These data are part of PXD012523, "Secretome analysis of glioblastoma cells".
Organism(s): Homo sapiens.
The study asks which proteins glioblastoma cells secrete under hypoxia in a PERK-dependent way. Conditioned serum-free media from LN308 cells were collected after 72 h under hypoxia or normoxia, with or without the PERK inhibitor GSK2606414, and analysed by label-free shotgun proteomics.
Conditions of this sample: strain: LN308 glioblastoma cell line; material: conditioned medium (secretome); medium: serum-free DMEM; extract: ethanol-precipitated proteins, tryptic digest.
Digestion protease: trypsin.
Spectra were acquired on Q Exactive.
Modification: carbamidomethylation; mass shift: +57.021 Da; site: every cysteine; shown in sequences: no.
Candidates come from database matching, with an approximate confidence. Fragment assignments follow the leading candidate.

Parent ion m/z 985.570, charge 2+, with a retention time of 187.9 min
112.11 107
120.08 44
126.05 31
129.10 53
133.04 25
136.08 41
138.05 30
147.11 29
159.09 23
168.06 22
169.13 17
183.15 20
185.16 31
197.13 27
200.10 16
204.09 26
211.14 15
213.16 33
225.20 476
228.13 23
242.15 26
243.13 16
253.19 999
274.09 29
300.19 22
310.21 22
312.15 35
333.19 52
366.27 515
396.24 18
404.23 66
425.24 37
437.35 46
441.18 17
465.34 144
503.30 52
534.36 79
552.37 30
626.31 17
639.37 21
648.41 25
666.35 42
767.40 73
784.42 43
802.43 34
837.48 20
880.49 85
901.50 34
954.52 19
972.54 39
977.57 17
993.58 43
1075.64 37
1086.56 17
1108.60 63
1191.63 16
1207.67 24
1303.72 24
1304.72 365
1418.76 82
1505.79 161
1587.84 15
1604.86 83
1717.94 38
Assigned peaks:
  147.11 y(1)+ +K
  333.19 y(2)+ +W
  404.23 y(3)+ +A
  503.30 y(4)+ +V
  767.40 y(6)+ +TY
  880.49 y(7)+ +L
  993.58 y(8)+ +I
  1108.60 y(9)+ +D
  1207.67 y(10)+ +V
  1304.72 y(11)+ +P
  1418.76 y(12)+ +N
  1505.79 y(13)+ +S
  1604.86 y(14)+ +V
  1717.94 y(15)+ +I
  253.19 b(2)+ +(+26.02)-LL
  366.27 b(3)+ +I
  465.34 b(4)+ +V
  552.37 b(5)+ +S
  977.57 b(9)+
  129.10 y(1)-H2O+
  1587.84 y(14)-NH3+
  534.36 b(5)-H2O+
  648.41 b(6)-H2O+
  112.11 a(1)+
  225.20 a(2)+
  437.35 a(4)+
  169.13 internal-PV-CO
  185.16 internal-IV-CO
  197.13 internal-PV
  213.16 internal-IV
  300.19 internal-IVS
  312.15 internal-PVD
  425.24 internal-PVDI
  639.37 internal-PVDILT
  136.08 immonium Y
  159.09 immonium W
Possible peptides: {"(+26.02)-LLIVSNPVDILTYVAWK": "very likely"}
Calculated monoisotopic mass: 1969.1288 Da